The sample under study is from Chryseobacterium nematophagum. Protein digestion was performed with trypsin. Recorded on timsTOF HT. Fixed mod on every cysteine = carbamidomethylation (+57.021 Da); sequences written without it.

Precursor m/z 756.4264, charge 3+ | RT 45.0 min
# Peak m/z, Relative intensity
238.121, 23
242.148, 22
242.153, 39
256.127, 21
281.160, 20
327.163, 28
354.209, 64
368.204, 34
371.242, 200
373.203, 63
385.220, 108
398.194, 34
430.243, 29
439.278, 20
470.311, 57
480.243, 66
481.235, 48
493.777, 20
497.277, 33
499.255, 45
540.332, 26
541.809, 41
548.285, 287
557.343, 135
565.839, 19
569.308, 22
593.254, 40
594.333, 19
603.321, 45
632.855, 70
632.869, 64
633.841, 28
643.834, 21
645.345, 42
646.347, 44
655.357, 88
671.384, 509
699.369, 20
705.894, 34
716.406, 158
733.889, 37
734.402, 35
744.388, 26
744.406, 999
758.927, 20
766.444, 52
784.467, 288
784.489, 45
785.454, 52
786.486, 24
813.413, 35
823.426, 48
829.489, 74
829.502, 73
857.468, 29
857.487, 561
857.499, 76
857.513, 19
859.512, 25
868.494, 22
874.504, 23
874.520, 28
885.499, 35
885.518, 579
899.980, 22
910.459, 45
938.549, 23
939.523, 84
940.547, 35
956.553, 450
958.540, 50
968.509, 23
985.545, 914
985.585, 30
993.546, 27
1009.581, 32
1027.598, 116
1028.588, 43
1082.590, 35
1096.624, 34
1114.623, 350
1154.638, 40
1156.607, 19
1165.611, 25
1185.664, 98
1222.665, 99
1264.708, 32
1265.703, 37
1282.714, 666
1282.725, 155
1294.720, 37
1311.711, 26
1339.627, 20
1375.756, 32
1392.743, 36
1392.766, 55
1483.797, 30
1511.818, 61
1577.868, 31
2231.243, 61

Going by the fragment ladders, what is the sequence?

For the precursor at m/z 756.4264 in charge state 3+, the neutral mass is 2266.257 Da.

y series, C-terminal residue first, counted from water plus a proton (19.018):
y(n) 371.242: +352.224 = a gap (residues unknown)
y(n) 470.311: +99.069 = V
y(n) 557.343: +87.032 = S
y(n) 671.384: +114.041 = N
y(n) 784.467: +113.083 = L/I
y(n) 885.518: +101.051 = T
y(n) 956.553: +71.035 = A
y(n) 1027.598: +71.045 = A
y(n) 1114.623: +87.025 = S
y(n) 1185.664: +71.041 = A
y(n) 1282.714: +97.050 = P
Gap from the last y ion to MH+: 984.55 = a gap (residues unknown)

Series: b; read from: N-terminus; start: a proton (1.007):
b(n) 385.220: +384.213 = a gap (residues unknown)
b(n) 548.285: +163.065 = Y
b(n) 645.345: +97.060 = P
b(n) 744.406: +99.061 = V
b(n) 857.487: +113.081 = L/I
b(n) 985.545: +128.058 = Q
b(n) 1082.590: +97.045 = P
b(n) 1311.711: +229.121 = perhaps Q + T (order unknown)
b(n) 1483.797: +172.086 = perhaps A + T (order unknown)

These singly charged ions give only part of the sequence: {384.213}YPVLQPASAATLNSV{352.224}. L = Leu or Ile.

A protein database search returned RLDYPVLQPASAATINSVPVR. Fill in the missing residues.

Gap 384.213 -> RLD (384.212)
Gap 352.224 -> PVR (352.222)
Whole peptide: calculated 2266.243 Da, measured 2266.257.

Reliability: near certain
Fragment matches: y3 +PVR at 371.24; y4 +V at 470.31; y5 +S at 557.34; y6 +N at 671.38; y7 +I at 784.47; y8 +T at 885.52; y9 +A at 956.55; y10 +A at 1027.60; y11 +S at 1114.62; y12 +A at 1185.66; y13 +P at 1282.71; y14^2+ +Q at 705.89; b3 +RLD at 385.22; b4 +Y at 548.29; b5 +P at 645.35; b6 +V at 744.41; b7 +L at 857.49; b8 +Q at 985.55; b9 +P at 1082.59; b9^2+ at 541.81; b12 +ASA at 1311.71; b14 +AT at 1483.80; y8-NH3 at 868.49; y9-H2O at 938.55; y9-NH3 at 939.52; y10-H2O at 1009.58; y11-H2O at 1096.62; y13-H2O at 1264.71; y13-NH3 at 1265.70; y13-H2O^2+ at 632.86; y14-H2O at 1392.77; b11-H2O at 1222.67; b14-NH3^2+ at 733.89; a6 at 716.41; int. LQ at 242.15; int. PASAAT at 499.26